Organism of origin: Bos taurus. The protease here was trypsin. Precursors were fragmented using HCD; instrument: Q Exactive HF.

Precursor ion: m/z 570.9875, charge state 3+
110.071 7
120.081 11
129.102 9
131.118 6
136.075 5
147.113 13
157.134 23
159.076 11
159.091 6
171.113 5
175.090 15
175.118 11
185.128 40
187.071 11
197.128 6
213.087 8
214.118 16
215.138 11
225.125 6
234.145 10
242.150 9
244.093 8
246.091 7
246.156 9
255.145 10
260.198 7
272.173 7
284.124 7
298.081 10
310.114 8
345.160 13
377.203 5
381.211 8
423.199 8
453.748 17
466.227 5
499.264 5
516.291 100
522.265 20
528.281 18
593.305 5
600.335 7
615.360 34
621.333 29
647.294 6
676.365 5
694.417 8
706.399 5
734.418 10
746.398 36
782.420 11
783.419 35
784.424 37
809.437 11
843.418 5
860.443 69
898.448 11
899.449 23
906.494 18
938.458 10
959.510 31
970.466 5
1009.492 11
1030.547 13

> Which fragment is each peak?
{"147.113": "y1", "260.198": "y2", "694.417": "y6", "809.437": "y7", "906.494": "y8", "453.748": "y8^2", "310.114": "b3", "423.199": "b4", "522.265": "b5", "621.333": "b6", "734.418": "b7", "129.102": "y1-H2O", "959.510": "y9-H2O", "284.124": "APD internal", "110.071": "imm H", "136.075": "imm Y"}

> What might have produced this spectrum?
GHDIVVLAPDASIYIK
Estimated confidence: almost certain, 99%
Also possible: none found

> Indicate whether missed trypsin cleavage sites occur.
None were missed.